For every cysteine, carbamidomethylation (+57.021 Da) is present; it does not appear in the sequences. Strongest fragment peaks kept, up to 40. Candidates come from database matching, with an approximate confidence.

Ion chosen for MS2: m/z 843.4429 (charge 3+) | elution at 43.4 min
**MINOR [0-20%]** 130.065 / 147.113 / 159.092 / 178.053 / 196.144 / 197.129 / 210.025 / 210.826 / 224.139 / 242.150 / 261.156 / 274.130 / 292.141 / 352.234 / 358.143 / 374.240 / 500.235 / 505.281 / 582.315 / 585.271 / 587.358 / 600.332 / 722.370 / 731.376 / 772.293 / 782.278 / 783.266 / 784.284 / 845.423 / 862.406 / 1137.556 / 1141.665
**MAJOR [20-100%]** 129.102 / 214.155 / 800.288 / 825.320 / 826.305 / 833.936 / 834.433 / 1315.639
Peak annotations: y1-H2O 129.102; y1 147.113; b3 292.141; b10^2 500.235; y5 587.358; b9 862.406; y11 1141.665
Suggested sequence: GPHPGTSDLHISSTPAATTLPVMIK
Est. probability: 90%
PTMs: none | Bonds covered: 6 of 24 | Organism: Homo sapiens | Observed mass: 2527.307 Da | Order not shown by the fragments: G1-H3, P4-L9, I11-T14, P15-L20, P21-I24

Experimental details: The material is from Homo sapiens. Conditions of this sample: material: oocyte (single cell); time: metaphase II; treatment: in vitro maturation. The digestion used trypsin. Fragmentation by HCD; spectra measured on Q Exactive HF.